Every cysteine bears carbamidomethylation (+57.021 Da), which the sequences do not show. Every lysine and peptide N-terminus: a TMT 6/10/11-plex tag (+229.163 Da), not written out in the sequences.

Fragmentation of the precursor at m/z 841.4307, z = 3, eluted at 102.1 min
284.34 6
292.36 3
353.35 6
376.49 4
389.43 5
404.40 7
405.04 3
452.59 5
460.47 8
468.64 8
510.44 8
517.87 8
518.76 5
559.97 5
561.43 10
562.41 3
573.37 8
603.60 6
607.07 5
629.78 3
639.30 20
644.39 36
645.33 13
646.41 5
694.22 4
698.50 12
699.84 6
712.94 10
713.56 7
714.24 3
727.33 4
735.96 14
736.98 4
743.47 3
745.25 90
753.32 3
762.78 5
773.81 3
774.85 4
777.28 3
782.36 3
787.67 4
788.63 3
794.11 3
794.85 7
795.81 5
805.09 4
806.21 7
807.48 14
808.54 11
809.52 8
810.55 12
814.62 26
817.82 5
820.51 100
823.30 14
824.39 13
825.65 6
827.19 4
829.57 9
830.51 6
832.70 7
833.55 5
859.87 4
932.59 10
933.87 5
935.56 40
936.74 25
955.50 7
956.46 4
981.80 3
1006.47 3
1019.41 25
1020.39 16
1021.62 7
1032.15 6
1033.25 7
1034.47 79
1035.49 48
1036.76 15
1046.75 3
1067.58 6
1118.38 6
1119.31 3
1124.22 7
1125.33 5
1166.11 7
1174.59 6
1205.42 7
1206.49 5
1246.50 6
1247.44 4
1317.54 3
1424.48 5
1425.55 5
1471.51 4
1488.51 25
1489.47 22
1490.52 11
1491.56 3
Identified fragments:
460.47  y4
561.43  y5 +T
698.50  y6 +H
932.59  y8 +SM[+15.9949]
1019.41  y9 +S
559.97  y10^2 +V
639.30  y12^2 +AS
1488.51  y14 +PD
745.25  y14^2
573.37  b3 +LTE
644.39  b4 +A
807.48  b5 +Y
935.56  b6 +Q
1034.47  b7 +V
1067.58  b18^2
1124.22  b19^2 +L
1174.59  b20^2 +T
735.96  y14-18^2
562.41  y5 isotope
645.33  b4 isotope
936.74  b6 isotope
1020.39  y9 isotope
1035.49  b7 isotope
1489.47  y14 isotope
Suggested sequence: LTEAYQVPDASVSSM[+15.9949]HTALTR
Match probability: 99%
Modifications: oxidation on M15
Elemental formula: C105[13C]4H177N28[15N]O37S
Calculated mass: 2521.2685 Da
Share of listed intensity explained: 50%
Cleavages seen: 15 of 20
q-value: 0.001
Protein's organism: Mus musculus
Neutral mass: 2521.270 Da
Order not fixed by the main ion series: L1-E3, P8-D9, A10-S11, S14-M15

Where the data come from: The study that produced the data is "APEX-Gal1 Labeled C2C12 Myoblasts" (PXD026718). Organism: Mus musculus. The sample: strain: C2C12; material: myoblast cells; treatment: APEX-galectin-1 proximity labeling; extract: streptavidin enrichment of biotinylated proteins. Digestion was done with trypsin. Instrument: Orbitrap Fusion, CID. Expect fragment mass errors of up to 0.5 m/z.